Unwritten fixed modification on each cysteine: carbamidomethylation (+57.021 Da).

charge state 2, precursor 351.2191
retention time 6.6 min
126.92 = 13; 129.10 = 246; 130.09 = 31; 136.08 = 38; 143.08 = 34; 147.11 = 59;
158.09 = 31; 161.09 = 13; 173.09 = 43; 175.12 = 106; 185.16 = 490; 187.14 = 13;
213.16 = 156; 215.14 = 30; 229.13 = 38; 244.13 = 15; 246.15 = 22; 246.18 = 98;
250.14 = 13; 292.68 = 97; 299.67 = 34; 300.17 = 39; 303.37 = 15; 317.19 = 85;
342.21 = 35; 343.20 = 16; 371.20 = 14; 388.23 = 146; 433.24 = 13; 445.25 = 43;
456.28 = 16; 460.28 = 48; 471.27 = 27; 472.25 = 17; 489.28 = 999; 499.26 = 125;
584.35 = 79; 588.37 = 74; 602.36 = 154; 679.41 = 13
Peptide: VLTAAAR
Confidence: 99%
Elemental formula: C30H56N10O9
Monoisotopic mass: 700.4232 Da
Share of listed intensity explained: 75%
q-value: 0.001
Protein: Talin-1 (TLN1, A0A2B4RDD9)
Protein positions: 1152-1158
Measured neutral mass: 700.424 Da
Interpreted peaks: int. AA at 143.08, y1-NH3 at 158.09, int. TA at 173.09, y1 at 175.12, a2 at 185.16, int. LT-CO at 187.14, b2 at 213.16, int. LT at 215.14, y2-NH3 at 229.13, int. TAA at 244.13, y2 at 246.15, y6-H2O²⁺ at 292.68, y3-NH3 at 300.17, y3 at 317.19, prec-H2O²⁺ at 342.21, y4-NH3 at 371.20, y4 at 388.23, b5 at 456.28, y5-H2O at 471.27, y5-NH3 at 472.25, y5 at 489.28, y6-H2O at 584.35, y6 at 602.36

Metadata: In terms of species, the sample is from Stylophora pistillata. Sample conditions: material: whole body tissue; treatment: seawater pCO2 ~940 ppm; time: 62 days; medium: seawater at 28 C; method: Q Exactive HF, label-free. enzyme=trypsin. Method used for fragmentation: HCD.